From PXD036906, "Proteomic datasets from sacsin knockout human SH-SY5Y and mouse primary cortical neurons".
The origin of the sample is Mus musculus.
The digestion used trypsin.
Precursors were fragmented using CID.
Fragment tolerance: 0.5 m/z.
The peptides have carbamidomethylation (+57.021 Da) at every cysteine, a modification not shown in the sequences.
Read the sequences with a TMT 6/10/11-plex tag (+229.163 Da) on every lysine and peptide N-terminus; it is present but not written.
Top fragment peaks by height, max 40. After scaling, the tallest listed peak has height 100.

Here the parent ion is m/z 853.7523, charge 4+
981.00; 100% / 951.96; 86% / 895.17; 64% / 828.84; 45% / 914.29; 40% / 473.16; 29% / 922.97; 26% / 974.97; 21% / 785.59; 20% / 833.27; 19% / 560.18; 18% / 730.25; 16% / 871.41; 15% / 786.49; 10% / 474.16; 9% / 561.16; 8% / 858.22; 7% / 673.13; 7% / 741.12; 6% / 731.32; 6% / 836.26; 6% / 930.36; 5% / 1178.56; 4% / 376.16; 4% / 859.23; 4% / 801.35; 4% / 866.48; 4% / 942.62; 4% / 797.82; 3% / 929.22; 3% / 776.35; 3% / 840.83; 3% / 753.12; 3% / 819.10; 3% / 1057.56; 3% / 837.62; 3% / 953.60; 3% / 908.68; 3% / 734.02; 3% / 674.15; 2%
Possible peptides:
1. VILPPRPGPQPLVHIPEEGVQAGAGLSPK (very high, 99%)
Mods: only the fixed ones
Error: -0.2 ppm
Intensity explained: 46%
Bonds covered: 10 of 28
From protein: Phospholipid phosphatase-related protein type 3 (Plppr3, Q7TPB0)
Location: 479-507
Organism: Mus musculus
Measured neutral mass: 3410.980 Da
Residues whose order the peaks leave open: V1-I15, P16-V20
Ions assigned:
ion	m/z
b(24)+++	895.17
b(21)+++	828.84
y(2)	473.16
b(15)++	922.97
b(20)+++ or y(21)+++	785.59
y(3)	560.18
y(5)	730.25
b(23)+++	871.41
y(2) isotope	474.16
y(3) isotope	561.16
y(7)	858.22
y(4)	673.13
y(1)	376.16
y(7) isotope	859.23
y(6)	801.35
y(8)	929.22
y(9)	1057.56
y(4) isotope	674.15